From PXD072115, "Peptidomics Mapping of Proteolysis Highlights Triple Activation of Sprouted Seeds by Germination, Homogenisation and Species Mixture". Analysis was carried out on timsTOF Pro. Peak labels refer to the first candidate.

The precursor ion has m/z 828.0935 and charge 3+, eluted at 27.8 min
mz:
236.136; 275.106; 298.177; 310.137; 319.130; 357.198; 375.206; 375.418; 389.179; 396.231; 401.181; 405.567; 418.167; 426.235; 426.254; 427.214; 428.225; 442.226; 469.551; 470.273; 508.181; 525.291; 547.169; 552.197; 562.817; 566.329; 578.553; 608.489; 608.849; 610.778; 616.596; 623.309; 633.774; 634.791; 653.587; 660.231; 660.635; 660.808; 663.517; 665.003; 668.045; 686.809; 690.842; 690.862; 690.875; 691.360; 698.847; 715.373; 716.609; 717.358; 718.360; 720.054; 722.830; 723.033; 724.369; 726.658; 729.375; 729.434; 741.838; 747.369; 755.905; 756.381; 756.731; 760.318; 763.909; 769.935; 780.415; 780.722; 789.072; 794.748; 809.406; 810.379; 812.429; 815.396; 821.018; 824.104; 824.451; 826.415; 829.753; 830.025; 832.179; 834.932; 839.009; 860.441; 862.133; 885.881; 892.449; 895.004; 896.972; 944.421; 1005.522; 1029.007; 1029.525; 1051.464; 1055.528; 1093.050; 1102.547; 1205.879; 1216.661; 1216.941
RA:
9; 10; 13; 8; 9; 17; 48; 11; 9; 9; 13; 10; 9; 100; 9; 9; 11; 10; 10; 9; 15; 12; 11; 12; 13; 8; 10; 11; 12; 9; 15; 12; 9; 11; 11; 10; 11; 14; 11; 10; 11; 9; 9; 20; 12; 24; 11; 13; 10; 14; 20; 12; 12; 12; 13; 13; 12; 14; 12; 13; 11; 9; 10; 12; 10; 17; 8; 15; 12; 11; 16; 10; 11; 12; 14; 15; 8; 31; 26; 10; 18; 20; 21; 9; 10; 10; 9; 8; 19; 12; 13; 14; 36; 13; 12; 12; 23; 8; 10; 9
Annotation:
375.206 → y3+ +PMK
747.369 → y7+
860.441 → y8+ +L
1102.547 → y10+ +QN
780.415 → y14++
1029.007 → y19++
1093.050 → y20++ +Q
298.177 → b3+ +TPV
426.235 → b4+ +Q
826.415 → b8+
690.862 → b13++
896.972 → b17++
357.198 → y3-H2O+
442.226 → internal-PSEK
691.360 → b13++ iso1
Top candidate: TPVQPATMPSEKIQNLGSEVPMK
ID confidence: fairly high
Mods: none
Elemental formula: C107H180N28O35S2
Error: -0.8 ppm
From protein: NADPH-dependent aldehyde reductase 1, chloroplastic-like (LOC101505375, A0A1S2YP40)
Organism: Cicer arietinum
Neutral mass: 2481.259 Da
Termini: one end was not made by the enzyme
Residues whose order the peaks leave open: T1-V3, P5-M8, S10-I13, Q14-N15, S18-V20, P21-K23